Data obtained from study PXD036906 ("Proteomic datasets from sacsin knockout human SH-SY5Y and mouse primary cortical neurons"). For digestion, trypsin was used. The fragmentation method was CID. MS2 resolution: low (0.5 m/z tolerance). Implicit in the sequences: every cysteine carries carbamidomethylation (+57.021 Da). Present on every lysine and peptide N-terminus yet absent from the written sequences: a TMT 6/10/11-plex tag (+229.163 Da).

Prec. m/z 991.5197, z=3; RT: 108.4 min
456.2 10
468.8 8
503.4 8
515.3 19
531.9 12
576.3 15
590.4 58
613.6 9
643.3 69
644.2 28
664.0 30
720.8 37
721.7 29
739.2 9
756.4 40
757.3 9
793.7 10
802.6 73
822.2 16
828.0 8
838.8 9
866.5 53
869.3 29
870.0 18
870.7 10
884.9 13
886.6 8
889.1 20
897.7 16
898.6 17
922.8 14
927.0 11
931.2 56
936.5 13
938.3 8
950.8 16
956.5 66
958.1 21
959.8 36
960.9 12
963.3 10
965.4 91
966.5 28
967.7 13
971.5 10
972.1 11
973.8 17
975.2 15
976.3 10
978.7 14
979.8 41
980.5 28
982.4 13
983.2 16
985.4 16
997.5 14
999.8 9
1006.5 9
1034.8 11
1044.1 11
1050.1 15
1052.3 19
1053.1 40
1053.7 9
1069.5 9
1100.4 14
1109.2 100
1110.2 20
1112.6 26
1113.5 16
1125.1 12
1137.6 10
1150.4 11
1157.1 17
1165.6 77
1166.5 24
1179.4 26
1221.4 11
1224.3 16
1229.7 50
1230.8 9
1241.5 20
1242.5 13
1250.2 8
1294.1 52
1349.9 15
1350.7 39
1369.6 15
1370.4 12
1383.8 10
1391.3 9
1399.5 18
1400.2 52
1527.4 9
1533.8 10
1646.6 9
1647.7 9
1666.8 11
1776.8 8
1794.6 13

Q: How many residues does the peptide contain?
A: It contains 23 residues.

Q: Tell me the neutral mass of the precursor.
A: 2971.537 Da, obtained as 3 × (m/z − 1.00728).

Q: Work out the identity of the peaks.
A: 468.8 -> b6^2+; 515.3 -> y4; 576.3 -> b3-H2O; 590.4 -> b9^2+; 643.3 -> y5; 644.2 -> y5 M+1; 664.0 -> b10^2+; 720.8 -> b11^2+; 756.4 -> y6; 757.3 -> y6 M+1; 802.6 -> b12^2+; 822.2 -> b5; 866.5 -> b13^2+; 869.3 -> y7; 897.7 -> y14^2+; 931.2 -> b14^2+; 936.5 -> b6; 975.2 -> y16^2+; 980.5 -> y8-H2O; 1109.2 -> b17^2+; 1112.6 -> y9; 1113.5 -> y9 M+1; 1165.6 -> b18^2+; 1179.4 -> b9; 1229.7 -> b19^2+; 1241.5 -> y10; 1242.5 -> y10 M+1; 1294.1 -> b20^2+; 1349.9 -> b21^2+; 1369.6 -> y11; 1399.5 -> b22^2+; 1646.6 -> y13; 1647.7 -> y13 M+1; 1776.8 -> y14-NH3

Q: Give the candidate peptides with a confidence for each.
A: VQHDLNSGVFNYQENEIIQQIVR
Conf.: secure, 99%
Other possibilities: -

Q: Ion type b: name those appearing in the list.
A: b5, b6, b9, b10, b11, b12, b13, b14, b17, b18, b19, b20, b21 and b22.